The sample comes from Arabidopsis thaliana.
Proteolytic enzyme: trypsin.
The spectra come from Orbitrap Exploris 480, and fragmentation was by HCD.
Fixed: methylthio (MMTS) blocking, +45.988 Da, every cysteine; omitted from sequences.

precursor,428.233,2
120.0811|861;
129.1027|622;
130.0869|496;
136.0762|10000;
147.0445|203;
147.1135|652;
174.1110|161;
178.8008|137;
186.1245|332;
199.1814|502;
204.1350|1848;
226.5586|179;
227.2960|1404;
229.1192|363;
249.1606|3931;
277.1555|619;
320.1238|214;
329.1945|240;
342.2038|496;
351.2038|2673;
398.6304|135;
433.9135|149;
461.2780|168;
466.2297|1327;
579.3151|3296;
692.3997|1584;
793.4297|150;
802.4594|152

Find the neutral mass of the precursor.
Using (m/z − 1.00728) × 2, the mass is 854.451 Da.

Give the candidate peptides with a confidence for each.
YLLDFGK
Reliability: very high

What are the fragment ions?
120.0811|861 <imm(F)>;
129.1027|622 <y_1-H2O>;
130.0869|496 <y_1-NH3>;
136.0762|10000 <imm(Y)>;
147.0445|203 <none>;
147.1135|652 <y_1>;
174.1110|161 <none>;
178.8008|137 <none>;
186.1245|332 <y_2-H2O>;
199.1814|502 <none>;
204.1350|1848 <y_2>;
226.5586|179 <none>;
227.2960|1404 <none>;
229.1192|363 <internal-LD>;
249.1606|3931 <a_2>;
277.1555|619 <b_2>;
320.1238|214 <internal-DFG>;
329.1945|240 <none>;
342.2038|496 <internal-LLD>;
351.2038|2673 <y_3>;
398.6304|135 <none>;
433.9135|149 <none>;
461.2780|168 <none>;
466.2297|1327 <y_4>;
579.3151|3296 <y_5>;
692.3997|1584 <y_6>;
793.4297|150 <none>;
802.4594|152 <none>

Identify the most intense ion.
It is imm(Y) at m/z 136.0762: the immonium ion of tyrosine.

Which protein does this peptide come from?
PHD-finger and DNA binding domain-containing protein (At5g12400, F4K0Y2), residues 1230 to 1236 (other genes whose proteins hold it: 4).

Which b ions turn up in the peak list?
b2.